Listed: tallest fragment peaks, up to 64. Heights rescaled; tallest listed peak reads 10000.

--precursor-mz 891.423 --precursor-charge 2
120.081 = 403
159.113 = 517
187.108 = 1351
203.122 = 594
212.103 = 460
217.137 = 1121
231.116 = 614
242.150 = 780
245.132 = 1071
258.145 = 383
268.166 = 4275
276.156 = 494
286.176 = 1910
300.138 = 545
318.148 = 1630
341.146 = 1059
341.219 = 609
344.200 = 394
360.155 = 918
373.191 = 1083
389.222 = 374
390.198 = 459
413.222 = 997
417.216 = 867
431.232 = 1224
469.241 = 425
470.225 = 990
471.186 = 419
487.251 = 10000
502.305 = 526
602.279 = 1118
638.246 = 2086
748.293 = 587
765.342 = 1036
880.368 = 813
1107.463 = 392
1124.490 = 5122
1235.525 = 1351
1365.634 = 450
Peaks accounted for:
276.156: y2 +EK
390.198: y3 +N
487.251: y4 +P
602.279: y5 +D
765.342: y6 +Y
880.368: y7 +D
1124.490: y9 +PF
1365.634: y11 +LQ
187.108: b2 +VS
286.176: b3 +V
417.216: b4 +M
258.145: y2-H2O
469.241: y4-H2O
470.225: y4-NH3
1107.463: y9-NH3
1235.525: y10-NH3
268.166: b3-H2O
159.113: a2
389.222: a4
203.122: internal-VM-CO
212.103: internal-PN
217.137: internal-ML-CO
231.116: internal-VM
242.150: internal-LQ
245.132: internal-ML
300.138: internal-SVM-H2O
318.148: internal-SVM
341.146: internal-PNE
344.200: internal-VML
360.155: internal-PFD
373.191: internal-MLQ
431.232: internal-SVML
638.246: internal-PFDYD
120.081: Imm-F
Best candidate: VSVMLQPFDYDPNEK
Confidence: 99%
Molecular formula: C80H120N18O26S | Calculated mass: 1780.8342 Da | Share of listed intensity explained: 94% | Observed mass: 1780.831 Da | Residues the ladder does not order: V1-S2, L5-Q6, P7-F8, E14-K15

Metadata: Sample: Homo sapiens. Fragmentation was carried out by HCD.